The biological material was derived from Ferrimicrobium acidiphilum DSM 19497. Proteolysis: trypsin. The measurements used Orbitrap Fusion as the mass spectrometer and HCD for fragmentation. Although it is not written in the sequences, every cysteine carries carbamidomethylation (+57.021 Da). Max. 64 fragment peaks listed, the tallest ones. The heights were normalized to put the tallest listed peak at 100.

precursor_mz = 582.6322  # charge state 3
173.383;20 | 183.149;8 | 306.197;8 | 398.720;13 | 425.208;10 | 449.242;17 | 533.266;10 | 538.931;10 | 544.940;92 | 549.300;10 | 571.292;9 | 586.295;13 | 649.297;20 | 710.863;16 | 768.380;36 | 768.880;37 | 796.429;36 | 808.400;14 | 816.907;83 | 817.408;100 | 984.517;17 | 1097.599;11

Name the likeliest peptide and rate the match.
LPDEGHLSTPLHNSTK 0.99

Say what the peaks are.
{"817.408": "y15²⁺ iso1", "544.940": "y15³⁺", "816.907": "y15²⁺", "768.880": "y14²⁺ iso1", "768.380": "y14²⁺", "796.429": "y7", "649.297": "b6", "984.517": "y9", "449.242": "y4", "710.863": "y13²⁺", "808.400": "y15-NH3²⁺", "398.720": "y7²⁺", "586.295": "y5", "1097.599": "y10", "425.208": "b8²⁺", "549.300": "y10²⁺", "183.149": "a2"}